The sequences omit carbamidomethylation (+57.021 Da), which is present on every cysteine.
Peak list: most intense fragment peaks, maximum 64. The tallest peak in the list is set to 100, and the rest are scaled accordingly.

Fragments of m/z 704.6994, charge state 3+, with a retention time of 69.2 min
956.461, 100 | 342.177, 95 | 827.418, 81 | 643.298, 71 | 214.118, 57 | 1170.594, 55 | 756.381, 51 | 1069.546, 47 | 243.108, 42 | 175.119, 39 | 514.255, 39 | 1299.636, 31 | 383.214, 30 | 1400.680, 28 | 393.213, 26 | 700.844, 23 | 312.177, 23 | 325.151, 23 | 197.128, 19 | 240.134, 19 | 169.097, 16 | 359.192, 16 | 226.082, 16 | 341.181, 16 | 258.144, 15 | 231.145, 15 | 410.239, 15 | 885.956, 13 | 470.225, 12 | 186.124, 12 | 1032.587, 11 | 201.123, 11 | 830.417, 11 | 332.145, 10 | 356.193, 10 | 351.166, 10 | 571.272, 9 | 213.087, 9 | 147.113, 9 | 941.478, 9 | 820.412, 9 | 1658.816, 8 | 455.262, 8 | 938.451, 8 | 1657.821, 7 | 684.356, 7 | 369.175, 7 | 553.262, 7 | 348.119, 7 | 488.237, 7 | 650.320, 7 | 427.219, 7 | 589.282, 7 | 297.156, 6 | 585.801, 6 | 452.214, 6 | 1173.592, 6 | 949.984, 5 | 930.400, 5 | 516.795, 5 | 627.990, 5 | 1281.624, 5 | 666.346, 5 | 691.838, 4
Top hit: VNQIGSLTETLEAIEMAHR [near certain, 99%]
PTMs: none; Monoisotopic mass: 2111.0681 Da; Error: +3.9 ppm; Matched intensity: 79%; Backbone bonds with an ion: 15 of 18; Order not shown by the fragments: V1-N2, G5-L7
Explained peaks: y_1 175.12 | y_2 312.18 | y_3 383.21 | y_4 514.26 | y_5 643.30 | y_6 756.38 | y_7 827.42 | y_8 956.46 | y_9 1069.55 | y_10 1170.59 | y_10 2+ 585.80 | y_11 1299.64 | y_11 2+ 650.32 | y_12 1400.68 | y_12 2+ 700.84 | y_15 1657.82 | y_16 2+ 885.96 | y_17 2+ 949.98 | b_2 214.12 | b_3 342.18 | b_4 455.26 | y_8-H2O 938.45 | y_8-NH3 2+ 470.23 | y_11-H2O 1281.62 | y_12-H2O 2+ 691.84 | y_15-H2O 2+ 820.41 | y_17-NH3 2+ 941.48 | b_3-NH3 325.15 | a_2 186.12 | SL internal 201.12 | IGS-H2O internal 240.13 | NQ internal 243.11 | IGS internal 258.14 | TET internal 332.15 | NQI internal 356.19 | GSLT internal 359.19 | y_15 M+1 1658.82

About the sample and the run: The digest was prepared with trypsin. Mass spectrometer: Q Exactive HF.